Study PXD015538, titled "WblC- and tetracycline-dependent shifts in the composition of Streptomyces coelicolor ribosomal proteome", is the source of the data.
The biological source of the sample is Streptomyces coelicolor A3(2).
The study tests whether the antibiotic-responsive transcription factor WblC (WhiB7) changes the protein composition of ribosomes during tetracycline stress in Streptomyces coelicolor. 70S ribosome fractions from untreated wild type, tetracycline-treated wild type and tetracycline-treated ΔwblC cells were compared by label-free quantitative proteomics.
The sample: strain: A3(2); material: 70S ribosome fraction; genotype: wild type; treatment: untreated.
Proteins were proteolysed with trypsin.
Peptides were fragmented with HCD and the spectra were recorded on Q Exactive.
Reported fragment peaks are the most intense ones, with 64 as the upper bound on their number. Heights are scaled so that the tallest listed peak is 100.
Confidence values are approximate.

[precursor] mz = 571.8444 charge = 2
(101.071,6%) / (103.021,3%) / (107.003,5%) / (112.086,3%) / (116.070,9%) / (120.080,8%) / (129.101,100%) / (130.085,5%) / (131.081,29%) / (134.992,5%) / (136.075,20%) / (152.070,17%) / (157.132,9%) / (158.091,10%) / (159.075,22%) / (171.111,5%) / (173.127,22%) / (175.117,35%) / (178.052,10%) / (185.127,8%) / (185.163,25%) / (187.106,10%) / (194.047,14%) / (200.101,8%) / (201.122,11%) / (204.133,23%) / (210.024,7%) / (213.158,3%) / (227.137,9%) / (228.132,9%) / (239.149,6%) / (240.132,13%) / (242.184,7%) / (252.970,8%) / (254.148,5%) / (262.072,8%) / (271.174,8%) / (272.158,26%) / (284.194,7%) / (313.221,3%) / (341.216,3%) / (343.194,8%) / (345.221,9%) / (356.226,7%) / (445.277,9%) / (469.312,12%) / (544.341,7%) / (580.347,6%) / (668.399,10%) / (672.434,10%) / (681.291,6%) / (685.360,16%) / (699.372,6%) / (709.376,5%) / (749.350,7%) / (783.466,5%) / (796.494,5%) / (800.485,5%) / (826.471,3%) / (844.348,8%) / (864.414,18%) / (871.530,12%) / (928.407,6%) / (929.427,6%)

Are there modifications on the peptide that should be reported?
No modifications to list.

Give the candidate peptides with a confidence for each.
SALAQKVGALKG
Estimated confidence: very high, 99%

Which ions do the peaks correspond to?
131.081,a2
272.158,b3
204.133,y2
159.075,b2
871.530,y9
187.106,y2-NH3
672.434,y7
445.277,y5
228.132,internal VGA
343.194,b4
356.226,internal QKV
544.341,y6
101.071,imm Q
783.466,y8-NH3
800.485,y8
254.148,b3-H2O
313.221,internal ALK
826.471,b9
341.216,internal VGAL

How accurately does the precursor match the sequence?
Theoretical m/z = 571.8482, thus error = -6.7 ppm.

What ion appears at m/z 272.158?
At m/z 272.158 the ion is b3, which denotes the first 3 residues (SAL), charge 1+.